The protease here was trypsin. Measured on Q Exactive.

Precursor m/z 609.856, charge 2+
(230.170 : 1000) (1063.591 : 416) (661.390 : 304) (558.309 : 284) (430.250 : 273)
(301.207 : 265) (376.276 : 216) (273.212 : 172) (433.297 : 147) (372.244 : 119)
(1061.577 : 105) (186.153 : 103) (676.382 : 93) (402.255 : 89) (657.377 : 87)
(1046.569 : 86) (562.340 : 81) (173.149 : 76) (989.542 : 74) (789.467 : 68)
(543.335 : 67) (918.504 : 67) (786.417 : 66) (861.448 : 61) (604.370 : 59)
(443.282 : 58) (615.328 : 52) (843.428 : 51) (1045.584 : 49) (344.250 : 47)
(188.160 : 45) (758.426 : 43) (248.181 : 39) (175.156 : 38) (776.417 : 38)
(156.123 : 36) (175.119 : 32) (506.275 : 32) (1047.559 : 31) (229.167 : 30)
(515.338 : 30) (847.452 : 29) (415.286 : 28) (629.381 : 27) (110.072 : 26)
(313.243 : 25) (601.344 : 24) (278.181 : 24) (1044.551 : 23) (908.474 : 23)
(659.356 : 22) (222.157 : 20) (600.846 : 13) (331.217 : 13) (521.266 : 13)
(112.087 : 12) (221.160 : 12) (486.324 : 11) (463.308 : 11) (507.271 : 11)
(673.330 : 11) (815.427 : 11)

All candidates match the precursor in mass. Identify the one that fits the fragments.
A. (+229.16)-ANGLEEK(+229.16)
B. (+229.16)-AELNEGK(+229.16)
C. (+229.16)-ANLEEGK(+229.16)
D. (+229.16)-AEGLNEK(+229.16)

Select B ((+229.16)-AELNEGK(+229.16)). Count of matched b and y ions: 4 for A, 11 for B, 8 for C and 6 for D.

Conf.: almost certain, 99%
Fragment ions: whole tag 230.170, b2 430.250, b1 301.207, y1 376.276, a1 273.212, y2 433.297, y4 676.382, a2 402.255, b4 657.377, y3 562.340, y5 789.467, b3 543.335, y6 918.504, b5 786.417, a5 758.426, a3 515.338, y2-H2O 415.286, a4 629.381, precursor-NH3^2+ 601.344, y4-NH3 659.356
Probable co-eluting peptide: (+229.16)-AAADGPMK(+229.16)/2 at m/z 609.85, with b2 372.244, b3 443.282, b4 558.309, y3 604.370, b5 615.328, y4 661.390, y5 776.417, b7 843.428, y6 847.452